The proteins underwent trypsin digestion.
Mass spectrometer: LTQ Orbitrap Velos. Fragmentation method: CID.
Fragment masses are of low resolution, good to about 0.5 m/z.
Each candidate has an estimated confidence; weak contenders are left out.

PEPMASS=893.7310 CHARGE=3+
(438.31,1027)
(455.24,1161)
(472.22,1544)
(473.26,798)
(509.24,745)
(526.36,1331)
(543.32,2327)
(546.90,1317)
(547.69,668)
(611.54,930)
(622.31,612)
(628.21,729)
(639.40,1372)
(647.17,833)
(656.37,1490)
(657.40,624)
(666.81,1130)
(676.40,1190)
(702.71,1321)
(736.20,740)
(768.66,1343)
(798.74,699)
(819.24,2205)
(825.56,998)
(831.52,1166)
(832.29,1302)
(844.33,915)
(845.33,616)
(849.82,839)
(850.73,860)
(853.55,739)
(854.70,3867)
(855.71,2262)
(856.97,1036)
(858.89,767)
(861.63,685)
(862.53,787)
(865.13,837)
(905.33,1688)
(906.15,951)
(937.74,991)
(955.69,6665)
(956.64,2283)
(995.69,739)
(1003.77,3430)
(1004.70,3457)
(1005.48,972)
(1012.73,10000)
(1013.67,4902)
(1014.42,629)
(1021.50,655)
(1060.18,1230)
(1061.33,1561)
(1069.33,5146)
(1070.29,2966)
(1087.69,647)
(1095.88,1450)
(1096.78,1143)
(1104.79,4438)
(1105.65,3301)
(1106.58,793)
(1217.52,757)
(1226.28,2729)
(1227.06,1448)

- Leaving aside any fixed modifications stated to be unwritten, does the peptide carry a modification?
  Yes, specifically phosphorylation on Y3 and phosphorylation on Y11.

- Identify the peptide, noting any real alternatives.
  {"NNY(ph)ALNTTATY(ph)AEPYRPIQYR": "98%"}

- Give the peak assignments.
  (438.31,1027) ?
(455.24,1161) b3-NH3
(472.22,1544) b3
(473.26,798) ?
(509.24,745) ?
(526.36,1331) ?
(543.32,2327) b4
(546.90,1317) ?
(547.69,668) ?
(611.54,930) y9 2+
(622.31,612) ?
(628.21,729) ?
(639.40,1372) b5-NH3
(647.17,833) y10 2+
(656.37,1490) b5
(657.40,624) b5 isotope
(666.81,1130) ?
(676.40,1190) y5
(702.71,1321) ?
(736.20,740) ?
(768.66,1343) y11 2+
(798.74,699) ?
(819.24,2205) y12 2+
(825.56,998) ?
(831.52,1166) ?
(832.29,1302) ?
(844.33,915) ?
(845.33,616) ?
(849.82,839) ?
(850.73,860) ?
(853.55,739) b7-H2O
(854.70,3867) y13 2+
(855.71,2262) ?
(856.97,1036) ?
(858.89,767) ?
(861.63,685) ?
(862.53,787) ?
(865.13,837) ?
(905.33,1688) y14 2+
(906.15,951) ?
(937.74,991) ?
(955.69,6665) y15 2+
(956.64,2283) ?
(995.69,739) y7
(1003.77,3430) y16-H2O 2+
(1004.70,3457) ?
(1005.48,972) ?
(1012.73,10000) y16 2+
(1013.67,4902) ?
(1014.42,629) ?
(1021.50,655) ?
(1060.18,1230) ?
(1061.33,1561) ?
(1069.33,5146) y17 2+
(1070.29,2966) ?
(1087.69,647) ?
(1095.88,1450) ?
(1096.78,1143) ?
(1104.79,4438) y18 2+
(1105.65,3301) ?
(1106.58,793) ?
(1217.52,757) ?
(1226.28,2729) y19 2+
(1227.06,1448) ?

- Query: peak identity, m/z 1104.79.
  Peak m/z 1104.79 -> y18 2+: the last 18 residues (ALNTTATYAEPYRPIQYR), charge 2+.

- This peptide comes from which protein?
  Plakophilin-4 (PKP4, Q99569), residues 468 to 488.